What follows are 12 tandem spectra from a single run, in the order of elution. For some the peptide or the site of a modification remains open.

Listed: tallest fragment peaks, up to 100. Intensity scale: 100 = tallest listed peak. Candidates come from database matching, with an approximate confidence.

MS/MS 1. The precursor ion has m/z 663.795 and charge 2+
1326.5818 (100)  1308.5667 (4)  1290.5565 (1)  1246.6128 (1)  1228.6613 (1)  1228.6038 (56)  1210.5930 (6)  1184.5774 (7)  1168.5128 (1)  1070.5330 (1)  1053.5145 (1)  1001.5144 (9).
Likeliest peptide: GTS(+79.97)PSSSSRPQR (tentative)
Precursor neutral mass: 1325.575 Da
Annotated peaks: {"y9": 1001.5144, "y10-H3PO4": 1070.5330, "y10": 1168.5128, "p": 1326.5818}

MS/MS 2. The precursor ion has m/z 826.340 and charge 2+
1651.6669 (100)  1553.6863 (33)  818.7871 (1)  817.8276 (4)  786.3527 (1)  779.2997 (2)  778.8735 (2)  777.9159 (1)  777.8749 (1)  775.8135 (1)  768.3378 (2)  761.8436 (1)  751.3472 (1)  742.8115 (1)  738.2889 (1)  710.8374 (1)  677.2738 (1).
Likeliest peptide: RHLS(+79.97)EGTNSY(+79.97)ATR (speculative); else RHLSEGT(+79.97)NSY(+79.97)ATR (speculative); else RHLS(+79.97)EGTNS(+79.97)YATR (speculative); else RHLS(+79.97)EGTNSYAT(+79.97)R (speculative)
These differ only in where the modification sits.
Precursor neutral mass: 1650.665 Da
Annotated peaks under the best match: {"y5": 677.2738, "p-NH3++": 817.8276, "p": 1651.6669}

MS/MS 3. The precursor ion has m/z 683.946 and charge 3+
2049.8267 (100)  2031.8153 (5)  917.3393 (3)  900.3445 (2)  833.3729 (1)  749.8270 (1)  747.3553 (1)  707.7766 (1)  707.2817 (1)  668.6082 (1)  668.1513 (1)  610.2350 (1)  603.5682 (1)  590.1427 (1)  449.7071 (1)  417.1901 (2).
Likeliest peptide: TLYEHY(+79.97)SGGESHNSSSSK (speculative); else TLY(+79.97)EHYSGGESHNSSSSK (speculative); else TLYEHYS(+79.97)GGESHNSSSSK (speculative)
These differ only in where the modification sits.
Precursor neutral mass: 2048.816 Da
Annotated peaks under the best match: {"y8++": 417.1901, "y8": 833.3729, "b16-NH3++": 900.3445, "p": 2049.8267}

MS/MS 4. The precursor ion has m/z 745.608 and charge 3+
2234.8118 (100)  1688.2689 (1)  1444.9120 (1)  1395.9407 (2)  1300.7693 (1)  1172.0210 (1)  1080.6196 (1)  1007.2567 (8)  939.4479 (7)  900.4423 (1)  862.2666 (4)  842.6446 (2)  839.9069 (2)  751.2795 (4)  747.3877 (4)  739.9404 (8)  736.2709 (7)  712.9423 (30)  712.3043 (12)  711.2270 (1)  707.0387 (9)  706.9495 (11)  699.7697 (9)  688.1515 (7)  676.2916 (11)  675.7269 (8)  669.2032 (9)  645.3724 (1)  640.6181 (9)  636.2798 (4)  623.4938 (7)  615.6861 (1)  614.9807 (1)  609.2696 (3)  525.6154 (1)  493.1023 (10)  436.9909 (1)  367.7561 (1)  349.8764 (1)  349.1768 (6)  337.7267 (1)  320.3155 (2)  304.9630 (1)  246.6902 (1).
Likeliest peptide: (-17.03)-QRGS(+79.97)ETDT(+79.97)DSEIHESASDK (speculative); else (-17.03)-QRGS(+79.97)ETDTDS(+79.97)EIHESASDK (speculative); else (-17.03)-QRGSET(+79.97)DT(+79.97)DSEIHESASDK (speculative)
These differ only in where the modification sits.
Precursor neutral mass: 2233.802 Da
Annotated peaks under the best match: {"y3": 349.1768, "y11++": 609.2696, "y6": 636.2798, "y12++": 699.7697, "p-H3PO4+++": 712.9423, "p-NH3+++": 739.9404, "b13-H3PO4++": 751.2795, "p": 2234.8118}

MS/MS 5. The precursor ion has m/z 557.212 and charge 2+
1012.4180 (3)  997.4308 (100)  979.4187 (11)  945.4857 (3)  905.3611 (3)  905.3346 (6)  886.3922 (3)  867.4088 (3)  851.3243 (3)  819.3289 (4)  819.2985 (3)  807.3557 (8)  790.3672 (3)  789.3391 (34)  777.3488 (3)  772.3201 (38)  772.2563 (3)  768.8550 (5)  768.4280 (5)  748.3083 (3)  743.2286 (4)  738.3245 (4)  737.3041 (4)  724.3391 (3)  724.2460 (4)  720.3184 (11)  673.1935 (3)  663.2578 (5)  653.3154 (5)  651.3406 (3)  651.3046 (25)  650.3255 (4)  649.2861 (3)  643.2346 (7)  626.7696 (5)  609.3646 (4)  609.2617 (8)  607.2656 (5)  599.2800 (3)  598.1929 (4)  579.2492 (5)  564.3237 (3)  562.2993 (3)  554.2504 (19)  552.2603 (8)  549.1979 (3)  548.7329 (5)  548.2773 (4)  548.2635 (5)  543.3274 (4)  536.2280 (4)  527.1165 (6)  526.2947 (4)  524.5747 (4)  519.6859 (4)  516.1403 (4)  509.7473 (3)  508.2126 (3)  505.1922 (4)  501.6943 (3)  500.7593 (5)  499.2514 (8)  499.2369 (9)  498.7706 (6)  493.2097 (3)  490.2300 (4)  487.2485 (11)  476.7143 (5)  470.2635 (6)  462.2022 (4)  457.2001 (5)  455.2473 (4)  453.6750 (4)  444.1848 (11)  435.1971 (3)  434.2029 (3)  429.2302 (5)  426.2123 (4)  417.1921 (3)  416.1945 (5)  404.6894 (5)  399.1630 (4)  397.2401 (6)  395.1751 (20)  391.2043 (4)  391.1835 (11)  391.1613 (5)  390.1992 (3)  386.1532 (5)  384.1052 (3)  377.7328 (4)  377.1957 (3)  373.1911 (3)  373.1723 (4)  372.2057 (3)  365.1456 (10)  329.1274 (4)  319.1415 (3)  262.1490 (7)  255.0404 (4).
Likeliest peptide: (-17.03)-QPSS(+79.97)PYEDK (fair); else (-17.03)-QPS(+79.97)SPYEDK (speculative)
These differ only in where the modification sits.
Precursor neutral mass: 1112.409 Da
Annotated peaks under the best match: {"b4-H3PO4": 365.1456, "y3-H2O": 373.1723, "y3": 391.1835, "b5-H3PO4": 462.2022, "y8++": 501.6943, "y4-H2O": 536.2280, "y4": 554.2504, "y5": 651.3046, "y6-H3PO4": 720.3184, "y7-H3PO4": 807.3557, "y7": 905.3346}

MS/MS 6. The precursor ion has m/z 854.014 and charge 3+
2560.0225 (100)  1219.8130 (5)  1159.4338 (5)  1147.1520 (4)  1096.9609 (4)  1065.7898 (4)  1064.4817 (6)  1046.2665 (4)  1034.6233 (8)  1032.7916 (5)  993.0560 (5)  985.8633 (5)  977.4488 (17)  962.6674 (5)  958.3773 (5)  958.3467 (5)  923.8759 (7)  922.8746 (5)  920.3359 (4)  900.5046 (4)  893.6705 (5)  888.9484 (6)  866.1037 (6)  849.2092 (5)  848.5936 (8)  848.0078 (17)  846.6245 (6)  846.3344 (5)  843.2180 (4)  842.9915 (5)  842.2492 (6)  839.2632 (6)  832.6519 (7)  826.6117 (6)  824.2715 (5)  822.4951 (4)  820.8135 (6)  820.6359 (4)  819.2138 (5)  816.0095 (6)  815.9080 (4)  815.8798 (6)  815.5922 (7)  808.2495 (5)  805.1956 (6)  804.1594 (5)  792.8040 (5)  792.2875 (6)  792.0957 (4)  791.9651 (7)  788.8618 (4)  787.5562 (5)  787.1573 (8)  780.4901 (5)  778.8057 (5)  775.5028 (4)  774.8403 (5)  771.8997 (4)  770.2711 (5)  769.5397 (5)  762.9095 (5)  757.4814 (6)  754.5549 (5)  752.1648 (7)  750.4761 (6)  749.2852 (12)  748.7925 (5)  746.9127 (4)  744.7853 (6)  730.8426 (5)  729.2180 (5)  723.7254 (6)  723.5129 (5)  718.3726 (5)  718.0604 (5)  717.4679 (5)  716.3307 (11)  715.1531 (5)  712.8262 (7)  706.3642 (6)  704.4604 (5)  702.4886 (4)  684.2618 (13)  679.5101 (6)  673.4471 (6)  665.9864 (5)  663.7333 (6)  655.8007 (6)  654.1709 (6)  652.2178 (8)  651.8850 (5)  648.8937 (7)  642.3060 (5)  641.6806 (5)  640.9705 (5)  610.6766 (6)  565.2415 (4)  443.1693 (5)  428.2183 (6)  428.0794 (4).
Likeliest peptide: QDHPSSMGVY(+79.97)GQESGGFSGPGENR (good)
Matched intensity: 29%; Bond coverage: 6 of 23; Precursor neutral mass: 2559.020 Da
Annotated peaks: {"b5": 565.2415, "b12++": 684.2618, "y7": 716.3307, "b13++": 748.7925, "b14++": 792.2875, "b15++": 820.8135, "p-H2O+++": 848.0078, "b17++": 922.8746, "y10": 977.4488, "b19-H2O++": 985.8633, "y11": 1064.4817, "p": 2560.0225}

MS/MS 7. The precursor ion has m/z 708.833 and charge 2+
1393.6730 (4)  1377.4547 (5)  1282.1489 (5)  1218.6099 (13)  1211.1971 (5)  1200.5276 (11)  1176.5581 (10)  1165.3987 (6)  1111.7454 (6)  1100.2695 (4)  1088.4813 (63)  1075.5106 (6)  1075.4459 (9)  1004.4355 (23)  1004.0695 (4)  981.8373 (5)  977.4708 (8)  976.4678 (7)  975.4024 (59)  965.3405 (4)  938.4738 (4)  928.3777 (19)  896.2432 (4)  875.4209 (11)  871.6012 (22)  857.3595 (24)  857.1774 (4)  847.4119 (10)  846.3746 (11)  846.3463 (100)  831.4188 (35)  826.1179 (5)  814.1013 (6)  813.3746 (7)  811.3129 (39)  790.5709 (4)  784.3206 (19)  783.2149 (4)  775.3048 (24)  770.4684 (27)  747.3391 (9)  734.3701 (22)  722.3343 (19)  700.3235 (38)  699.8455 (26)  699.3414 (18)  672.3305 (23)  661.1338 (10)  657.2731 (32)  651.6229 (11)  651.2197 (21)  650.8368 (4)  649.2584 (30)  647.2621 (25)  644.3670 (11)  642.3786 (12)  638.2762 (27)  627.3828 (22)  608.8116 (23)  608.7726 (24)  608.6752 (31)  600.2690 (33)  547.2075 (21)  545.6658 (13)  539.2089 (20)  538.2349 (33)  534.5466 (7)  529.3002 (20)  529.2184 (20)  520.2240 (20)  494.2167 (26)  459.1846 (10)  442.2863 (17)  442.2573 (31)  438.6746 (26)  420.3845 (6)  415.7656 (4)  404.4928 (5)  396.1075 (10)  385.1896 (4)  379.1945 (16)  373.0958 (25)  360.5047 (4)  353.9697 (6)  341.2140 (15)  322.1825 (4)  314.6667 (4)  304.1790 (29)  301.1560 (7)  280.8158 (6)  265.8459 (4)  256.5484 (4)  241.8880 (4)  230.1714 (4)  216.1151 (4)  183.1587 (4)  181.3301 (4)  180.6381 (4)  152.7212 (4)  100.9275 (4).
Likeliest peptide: SLQLEAQTY(+79.97)QR (good)
Matched intensity: 26%; Bond coverage: 6 of 10; Precursor neutral mass: 1415.651 Da
Annotated peaks: {"b4": 442.2573, "y9-NH3++": 600.2690, "y9++": 608.7726, "y4": 647.2621, "p-NH3++": 700.3235, "y5": 775.3048, "y6": 846.3463, "y7": 975.4024, "y8": 1088.4813}

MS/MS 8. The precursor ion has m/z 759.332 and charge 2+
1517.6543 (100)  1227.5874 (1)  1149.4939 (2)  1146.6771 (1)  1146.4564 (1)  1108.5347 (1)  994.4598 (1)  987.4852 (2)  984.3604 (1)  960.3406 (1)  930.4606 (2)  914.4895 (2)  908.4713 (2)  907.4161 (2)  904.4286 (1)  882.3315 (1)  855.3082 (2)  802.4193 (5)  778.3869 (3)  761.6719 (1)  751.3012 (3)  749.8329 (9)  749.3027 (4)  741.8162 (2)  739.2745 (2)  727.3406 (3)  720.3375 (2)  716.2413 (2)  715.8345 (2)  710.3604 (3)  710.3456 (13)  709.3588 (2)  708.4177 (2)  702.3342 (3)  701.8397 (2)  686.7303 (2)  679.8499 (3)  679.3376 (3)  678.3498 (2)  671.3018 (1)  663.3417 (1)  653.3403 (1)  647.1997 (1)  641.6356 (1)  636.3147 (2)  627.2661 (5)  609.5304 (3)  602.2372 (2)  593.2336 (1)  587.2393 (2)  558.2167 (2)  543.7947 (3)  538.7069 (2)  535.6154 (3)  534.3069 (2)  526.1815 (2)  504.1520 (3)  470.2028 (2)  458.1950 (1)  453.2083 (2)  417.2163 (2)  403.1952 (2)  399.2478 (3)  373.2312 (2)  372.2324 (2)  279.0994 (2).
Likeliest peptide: KDS(+79.97)ISEDEM(+15.99)VLR (fair); else KDSIS(+79.97)EDEM(+15.99)VLR (speculative)
These differ only in where the modification sits.
Precursor neutral mass: 1516.649 Da
Annotated peaks under the best match: {"y4": 534.3069, "b5-H2O": 593.2336, "y5": 663.3417, "p-H3PO4++": 710.3456, "y6": 778.3869, "b7": 855.3082, "y7": 907.4161, "b8": 984.3604, "y8": 994.4598, "p": 1517.6543}

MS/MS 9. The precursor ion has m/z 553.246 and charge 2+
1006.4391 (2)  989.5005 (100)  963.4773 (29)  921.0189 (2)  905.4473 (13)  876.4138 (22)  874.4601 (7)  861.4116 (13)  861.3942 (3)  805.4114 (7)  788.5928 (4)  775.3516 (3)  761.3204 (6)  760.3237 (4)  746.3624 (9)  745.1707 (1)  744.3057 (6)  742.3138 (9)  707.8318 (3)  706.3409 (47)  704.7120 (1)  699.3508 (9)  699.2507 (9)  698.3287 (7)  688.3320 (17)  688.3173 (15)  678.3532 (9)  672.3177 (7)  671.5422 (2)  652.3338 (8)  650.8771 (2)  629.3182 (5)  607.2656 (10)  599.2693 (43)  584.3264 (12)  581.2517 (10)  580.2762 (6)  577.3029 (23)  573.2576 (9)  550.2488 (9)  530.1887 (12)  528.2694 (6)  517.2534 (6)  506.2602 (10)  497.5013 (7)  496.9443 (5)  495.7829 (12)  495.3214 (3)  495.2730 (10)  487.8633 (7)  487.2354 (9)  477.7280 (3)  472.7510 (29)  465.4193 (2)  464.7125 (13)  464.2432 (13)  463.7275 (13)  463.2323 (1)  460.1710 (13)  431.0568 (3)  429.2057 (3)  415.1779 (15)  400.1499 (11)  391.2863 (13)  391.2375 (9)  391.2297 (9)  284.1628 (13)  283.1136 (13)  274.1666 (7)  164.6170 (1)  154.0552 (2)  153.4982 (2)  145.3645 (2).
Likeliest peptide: KYVDAETS(+79.97)L (tentative); else KYVDAET(+79.97)SL (tentative)
These differ only in where the modification sits.
Precursor neutral mass: 1104.477 Da
Annotated peaks under the best match: {"b3": 391.2375, "y3": 400.1499, "b4": 506.2602, "b5": 577.3029, "a6": 678.3532, "b6-H2O": 688.3320, "b6": 706.3409, "b8-H3PO4": 876.4138}

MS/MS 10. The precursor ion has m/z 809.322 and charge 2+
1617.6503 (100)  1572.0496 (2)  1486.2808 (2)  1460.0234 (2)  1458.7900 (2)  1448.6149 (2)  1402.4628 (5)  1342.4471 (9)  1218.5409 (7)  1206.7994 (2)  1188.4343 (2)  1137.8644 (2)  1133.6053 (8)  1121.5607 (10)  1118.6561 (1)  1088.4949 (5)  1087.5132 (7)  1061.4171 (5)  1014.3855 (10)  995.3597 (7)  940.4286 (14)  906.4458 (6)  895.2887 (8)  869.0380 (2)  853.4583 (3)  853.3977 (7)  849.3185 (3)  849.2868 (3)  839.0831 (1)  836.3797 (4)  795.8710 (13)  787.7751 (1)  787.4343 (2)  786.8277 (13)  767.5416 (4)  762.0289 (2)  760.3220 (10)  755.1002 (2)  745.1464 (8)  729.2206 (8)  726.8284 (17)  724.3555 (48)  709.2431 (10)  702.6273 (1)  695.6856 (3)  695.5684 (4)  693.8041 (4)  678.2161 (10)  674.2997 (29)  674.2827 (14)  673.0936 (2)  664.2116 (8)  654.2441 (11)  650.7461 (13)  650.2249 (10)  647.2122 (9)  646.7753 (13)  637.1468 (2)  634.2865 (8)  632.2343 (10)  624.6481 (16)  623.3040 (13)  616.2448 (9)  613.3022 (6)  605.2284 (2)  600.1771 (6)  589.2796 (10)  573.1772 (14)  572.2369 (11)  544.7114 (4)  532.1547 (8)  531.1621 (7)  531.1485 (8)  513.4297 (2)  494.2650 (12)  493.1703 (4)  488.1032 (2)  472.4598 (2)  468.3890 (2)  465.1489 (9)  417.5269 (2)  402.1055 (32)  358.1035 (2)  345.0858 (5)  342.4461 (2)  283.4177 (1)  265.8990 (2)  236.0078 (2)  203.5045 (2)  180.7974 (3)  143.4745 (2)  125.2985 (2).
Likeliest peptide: SAY(+79.97)EFSETESM(+15.99)LK (good)
Matched intensity: 21%; Bond coverage: 7 of 12; Precursor neutral mass: 1616.629 Da
Annotated peaks: {"b3": 402.1055, "y4": 494.2650, "b4": 531.1485, "y5": 623.3040, "a5": 650.2249, "b5": 678.2161, "y6": 724.3555, "y7": 853.3977, "y8": 940.4286}

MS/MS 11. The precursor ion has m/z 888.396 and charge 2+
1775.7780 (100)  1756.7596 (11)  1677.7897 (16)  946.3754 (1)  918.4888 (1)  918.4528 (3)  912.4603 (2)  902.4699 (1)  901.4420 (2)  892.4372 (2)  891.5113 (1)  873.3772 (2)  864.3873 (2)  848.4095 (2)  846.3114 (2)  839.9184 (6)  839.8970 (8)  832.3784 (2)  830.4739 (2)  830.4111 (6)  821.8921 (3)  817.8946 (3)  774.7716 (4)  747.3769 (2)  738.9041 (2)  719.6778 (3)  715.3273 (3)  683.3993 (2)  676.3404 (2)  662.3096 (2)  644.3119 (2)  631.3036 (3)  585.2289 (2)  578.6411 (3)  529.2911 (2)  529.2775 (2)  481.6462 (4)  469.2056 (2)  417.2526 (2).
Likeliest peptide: (+42.01)-ATSATS(+79.97)PHAPGFPAEGR (fair); else (+42.01)-ATS(+79.97)ATSPHAPGFPAEGR (speculative); else (+42.01)-ATSAT(+79.97)SPHAPGFPAEGR (speculative)
These differ only in where the modification sits.
Precursor neutral mass: 1774.777 Da
Annotated peaks under the best match: {"y5": 529.2775, "y6": 676.3404, "y8": 830.4111, "y9": 901.4420, "b9": 946.3754, "p": 1775.7780}

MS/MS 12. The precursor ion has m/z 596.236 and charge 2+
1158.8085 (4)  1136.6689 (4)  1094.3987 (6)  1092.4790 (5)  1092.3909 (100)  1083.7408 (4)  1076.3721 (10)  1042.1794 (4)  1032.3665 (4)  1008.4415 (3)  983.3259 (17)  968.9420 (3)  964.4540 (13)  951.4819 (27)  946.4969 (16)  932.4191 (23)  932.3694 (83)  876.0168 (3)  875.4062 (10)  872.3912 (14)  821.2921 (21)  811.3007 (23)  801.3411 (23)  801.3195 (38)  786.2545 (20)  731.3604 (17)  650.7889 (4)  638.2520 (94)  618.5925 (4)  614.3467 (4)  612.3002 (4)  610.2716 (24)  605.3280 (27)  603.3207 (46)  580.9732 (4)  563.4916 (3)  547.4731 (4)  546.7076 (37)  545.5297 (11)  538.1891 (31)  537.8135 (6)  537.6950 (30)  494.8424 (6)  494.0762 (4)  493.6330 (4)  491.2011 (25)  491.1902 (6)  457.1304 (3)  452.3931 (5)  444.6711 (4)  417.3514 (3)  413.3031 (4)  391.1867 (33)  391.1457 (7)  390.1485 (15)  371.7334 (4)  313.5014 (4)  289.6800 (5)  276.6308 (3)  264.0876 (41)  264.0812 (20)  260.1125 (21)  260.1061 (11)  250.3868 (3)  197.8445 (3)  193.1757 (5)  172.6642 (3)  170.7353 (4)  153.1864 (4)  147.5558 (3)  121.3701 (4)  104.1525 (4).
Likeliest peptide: VC(+57.02)MYFTY(+79.97)K (firm)
Matched intensity: 37%; Bond coverage: 5 of 7; Precursor neutral mass: 1190.457 Da
Annotated peaks: {"b2": 260.1061, "b3": 391.1457, "y3": 491.1902, "y7-H2O++": 537.6950, "y7-NH3++": 538.1891, "y4": 638.2520, "y5": 801.3195, "y6": 932.3694, "y7": 1092.3909}

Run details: This one is from Homo sapiens. Sample details: strain: HEK293T; material: cell lysate; extract: TiO2 phosphopeptide enrichment. Digestion protease: trypsin.